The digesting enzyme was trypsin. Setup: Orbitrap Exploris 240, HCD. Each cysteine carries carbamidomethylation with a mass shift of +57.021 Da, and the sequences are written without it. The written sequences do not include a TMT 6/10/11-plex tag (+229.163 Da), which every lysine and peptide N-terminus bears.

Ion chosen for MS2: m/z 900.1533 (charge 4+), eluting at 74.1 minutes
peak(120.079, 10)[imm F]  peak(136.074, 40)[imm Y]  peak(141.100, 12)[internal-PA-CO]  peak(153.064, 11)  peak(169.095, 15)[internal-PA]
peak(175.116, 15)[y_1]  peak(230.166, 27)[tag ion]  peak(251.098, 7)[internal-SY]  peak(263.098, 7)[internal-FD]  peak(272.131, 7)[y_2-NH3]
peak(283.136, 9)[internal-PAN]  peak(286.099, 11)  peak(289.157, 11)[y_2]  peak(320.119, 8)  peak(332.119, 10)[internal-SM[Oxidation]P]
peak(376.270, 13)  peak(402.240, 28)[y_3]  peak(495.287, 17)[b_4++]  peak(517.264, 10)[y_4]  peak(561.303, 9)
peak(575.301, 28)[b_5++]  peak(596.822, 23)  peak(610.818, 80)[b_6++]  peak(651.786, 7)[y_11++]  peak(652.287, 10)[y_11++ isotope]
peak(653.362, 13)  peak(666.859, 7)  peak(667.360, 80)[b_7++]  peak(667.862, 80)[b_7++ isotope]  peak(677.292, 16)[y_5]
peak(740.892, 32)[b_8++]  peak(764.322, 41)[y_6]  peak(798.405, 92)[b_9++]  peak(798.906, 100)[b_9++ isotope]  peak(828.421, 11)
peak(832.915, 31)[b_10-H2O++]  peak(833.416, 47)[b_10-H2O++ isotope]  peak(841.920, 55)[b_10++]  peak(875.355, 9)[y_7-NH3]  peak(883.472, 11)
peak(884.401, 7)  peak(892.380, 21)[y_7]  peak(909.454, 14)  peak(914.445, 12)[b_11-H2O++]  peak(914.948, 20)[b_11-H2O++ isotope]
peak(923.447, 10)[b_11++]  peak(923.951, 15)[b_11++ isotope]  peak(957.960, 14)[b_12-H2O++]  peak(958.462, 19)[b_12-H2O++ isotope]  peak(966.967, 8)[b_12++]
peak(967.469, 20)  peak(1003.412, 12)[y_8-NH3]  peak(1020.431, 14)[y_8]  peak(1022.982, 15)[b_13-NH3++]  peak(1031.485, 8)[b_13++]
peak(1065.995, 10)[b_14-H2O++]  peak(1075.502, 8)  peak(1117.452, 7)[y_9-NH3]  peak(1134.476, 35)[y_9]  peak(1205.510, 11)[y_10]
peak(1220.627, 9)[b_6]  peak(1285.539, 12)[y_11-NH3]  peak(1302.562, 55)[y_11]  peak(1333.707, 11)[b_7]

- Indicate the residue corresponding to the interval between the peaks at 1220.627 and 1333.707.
  The match is leucine or isoleucine (L/I): gap 113.080, residue mass 113.084.

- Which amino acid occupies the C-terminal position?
  Arginine (R)

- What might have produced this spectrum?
  SKWECAIFDSYSESM[Oxidation]PANQQSCDLNR, probability 0.99

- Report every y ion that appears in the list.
  y1, y2, y3, y4, y5, y6, y7, y8, y9, y10 and y11.

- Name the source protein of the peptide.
  RalBP1-associated Eps domain-containing protein 2 (Reps2, Q80XA6), residues 362 to 387.

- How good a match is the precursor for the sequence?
  m/z calculated: 900.1667. Resulting error: -14.9 ppm.

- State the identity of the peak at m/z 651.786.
  m/z: 651.786 | Ion: y_11++ | Description: the last 11 residues (PANQQSCDLNR), charge 2+